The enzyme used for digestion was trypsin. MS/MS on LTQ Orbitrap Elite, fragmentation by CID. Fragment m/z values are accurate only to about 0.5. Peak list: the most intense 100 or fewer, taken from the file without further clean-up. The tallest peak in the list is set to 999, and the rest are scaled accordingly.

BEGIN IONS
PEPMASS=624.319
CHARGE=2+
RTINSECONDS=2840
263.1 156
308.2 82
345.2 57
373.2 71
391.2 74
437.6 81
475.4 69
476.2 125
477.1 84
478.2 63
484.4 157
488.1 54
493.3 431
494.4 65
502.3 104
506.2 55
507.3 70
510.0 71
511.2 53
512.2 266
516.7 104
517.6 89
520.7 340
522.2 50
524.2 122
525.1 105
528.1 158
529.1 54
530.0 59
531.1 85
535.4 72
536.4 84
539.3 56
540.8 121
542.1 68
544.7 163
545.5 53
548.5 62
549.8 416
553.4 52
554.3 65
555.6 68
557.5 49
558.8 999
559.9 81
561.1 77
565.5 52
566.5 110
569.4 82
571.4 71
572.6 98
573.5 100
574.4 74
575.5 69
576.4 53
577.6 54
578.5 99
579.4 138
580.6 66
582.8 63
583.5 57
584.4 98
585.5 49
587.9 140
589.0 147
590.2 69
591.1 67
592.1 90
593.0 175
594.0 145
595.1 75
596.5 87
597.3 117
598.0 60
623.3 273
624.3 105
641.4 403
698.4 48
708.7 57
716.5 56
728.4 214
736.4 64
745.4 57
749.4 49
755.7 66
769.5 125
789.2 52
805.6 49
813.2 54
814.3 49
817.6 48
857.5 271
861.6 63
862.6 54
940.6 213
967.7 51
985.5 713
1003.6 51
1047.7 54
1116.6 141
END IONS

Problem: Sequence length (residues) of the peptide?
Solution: 10 residues in total.

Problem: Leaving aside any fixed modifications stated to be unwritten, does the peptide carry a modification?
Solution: None to report.

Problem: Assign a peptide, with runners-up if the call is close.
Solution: LREELSEQML (prob. 99%)

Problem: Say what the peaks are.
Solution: b9++ or y9-H2O++ 558.8, b8 985.5, b8++ 493.3, b9-H2O++ 549.8, b5 641.4, b7 857.5, b6 728.4, y2 263.1, b9 1116.6, y3 391.2, y3-H2O 373.2